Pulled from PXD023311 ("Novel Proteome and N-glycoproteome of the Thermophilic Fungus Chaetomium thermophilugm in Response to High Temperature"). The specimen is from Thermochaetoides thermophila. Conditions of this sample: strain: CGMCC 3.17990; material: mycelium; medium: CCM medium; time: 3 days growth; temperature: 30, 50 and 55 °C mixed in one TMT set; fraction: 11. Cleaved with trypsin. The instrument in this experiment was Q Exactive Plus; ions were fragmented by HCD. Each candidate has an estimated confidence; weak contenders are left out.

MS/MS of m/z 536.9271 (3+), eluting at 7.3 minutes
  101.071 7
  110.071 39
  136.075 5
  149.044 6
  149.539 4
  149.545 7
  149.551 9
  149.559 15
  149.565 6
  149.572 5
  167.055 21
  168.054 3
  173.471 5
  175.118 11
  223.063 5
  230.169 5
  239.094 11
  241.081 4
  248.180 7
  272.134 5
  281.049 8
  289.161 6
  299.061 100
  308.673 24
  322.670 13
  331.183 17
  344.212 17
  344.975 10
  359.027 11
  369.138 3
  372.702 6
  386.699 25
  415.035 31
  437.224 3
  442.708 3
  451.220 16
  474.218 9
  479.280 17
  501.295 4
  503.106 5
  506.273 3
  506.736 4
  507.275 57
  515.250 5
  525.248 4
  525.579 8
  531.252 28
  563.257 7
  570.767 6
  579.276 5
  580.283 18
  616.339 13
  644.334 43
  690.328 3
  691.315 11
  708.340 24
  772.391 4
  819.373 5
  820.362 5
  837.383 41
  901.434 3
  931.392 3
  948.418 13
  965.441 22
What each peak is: 175.118: y1+, 289.161: y2+, 580.283: y4+, 708.340: y5+, 837.383: y6+, 965.441: y7+, 344.212: b1+, 507.275: b2+, 644.334: b3+, 322.670: b3++, 772.391: b4+, 386.699: b4++, 901.434: b5+, 451.220: b5++, 515.250: b6++, 579.276: b7++, 272.134: y2-NH3+, 563.257: y4-NH3+, 691.315: y5-NH3+, 819.373: y6-H2O+, 820.362: y6-NH3+, 948.418: y7-NH3+, 474.218: y7-H2O++, 442.708: b5-NH3++, 506.736: b6-NH3++, 570.767: b7-NH3++, 479.280: a2+, 616.339: a3+, 531.252: precursor-NH3+++, 101.071: imm(Q), 110.071: imm(H), 136.075: imm(Y), 230.169: intact tag
ID: (+229.16)-NYHQEQQYNR 99%
PTMs: a TMT 6/10/11-plex tag on the N-terminus
Molecular formula: C66[13C]4H102N21[15N]O22
Calculated mass: 1607.7644 Da
Error: -3.0 ppm
Explained intensity: 58%
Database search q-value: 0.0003
From protein: Uncharacterized protein (CTHT_0006400, G0RYE4)
Position in protein: 153-162
Taxon: Chaetomium thermophilum
Order taken from the database: none